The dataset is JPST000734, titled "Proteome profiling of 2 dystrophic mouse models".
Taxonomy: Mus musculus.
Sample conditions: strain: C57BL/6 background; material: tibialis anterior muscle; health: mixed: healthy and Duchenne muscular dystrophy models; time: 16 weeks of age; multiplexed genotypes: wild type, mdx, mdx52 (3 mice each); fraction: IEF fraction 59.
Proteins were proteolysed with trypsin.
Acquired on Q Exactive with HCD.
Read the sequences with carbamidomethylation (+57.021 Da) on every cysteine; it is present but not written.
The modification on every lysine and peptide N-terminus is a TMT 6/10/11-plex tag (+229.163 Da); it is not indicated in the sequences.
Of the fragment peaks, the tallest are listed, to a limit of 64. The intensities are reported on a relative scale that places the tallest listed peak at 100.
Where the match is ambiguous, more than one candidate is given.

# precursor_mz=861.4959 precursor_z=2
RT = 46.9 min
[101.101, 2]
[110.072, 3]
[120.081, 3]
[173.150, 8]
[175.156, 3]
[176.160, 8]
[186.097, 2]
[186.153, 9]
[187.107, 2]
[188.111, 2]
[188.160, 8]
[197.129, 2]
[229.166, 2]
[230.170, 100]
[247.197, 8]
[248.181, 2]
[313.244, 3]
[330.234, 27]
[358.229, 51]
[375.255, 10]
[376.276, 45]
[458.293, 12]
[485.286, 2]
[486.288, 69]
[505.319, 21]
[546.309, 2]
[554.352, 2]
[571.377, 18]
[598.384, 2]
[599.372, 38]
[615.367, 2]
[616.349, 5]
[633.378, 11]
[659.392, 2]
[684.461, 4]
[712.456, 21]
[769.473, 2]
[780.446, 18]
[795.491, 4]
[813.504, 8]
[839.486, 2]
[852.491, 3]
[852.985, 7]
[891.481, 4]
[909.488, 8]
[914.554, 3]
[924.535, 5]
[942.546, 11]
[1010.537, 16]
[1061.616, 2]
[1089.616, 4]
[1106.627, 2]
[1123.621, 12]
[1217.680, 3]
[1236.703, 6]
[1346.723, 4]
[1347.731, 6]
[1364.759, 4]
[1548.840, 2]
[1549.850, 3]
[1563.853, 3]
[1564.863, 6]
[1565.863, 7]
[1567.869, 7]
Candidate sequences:
  QQILTEFQEK [almost certain, 99%]
Modified residues: only the fixed ones | Chemical formula: C72[13C]8H130N16[15N]2O23 | Monoisotopic mass: 1720.9765 Da | Error: +0.4 ppm | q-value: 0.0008 | Order not fixed by the main ion series: none
Annotated peaks: {"376.276": "y1", "505.319": "y2", "633.378": "y3", "780.446": "y4", "909.488": "y5", "1010.537": "y6", "1123.621": "y7", "1236.703": "y8", "1364.759": "y9", "358.229": "b1", "486.288": "b2", "599.372": "b3", "712.456": "b4", "813.504": "b5", "942.546": "b6", "1089.616": "b7", "1217.680": "b8", "1346.723": "b9", "615.367": "y3-H2O", "616.349": "y3-NH3", "891.481": "y5-H2O", "1347.731": "y9-NH3", "795.491": "b5-H2O", "924.535": "b6-H2O", "330.234": "a1", "458.293": "a2", "571.377": "a3", "684.461": "a4", "914.554": "a6", "1061.616": "a7", "852.491": "precursor-H2O²⁺", "852.985": "precursor-NH3²⁺", "120.081": "immonium F", "230.170": "tag ion"}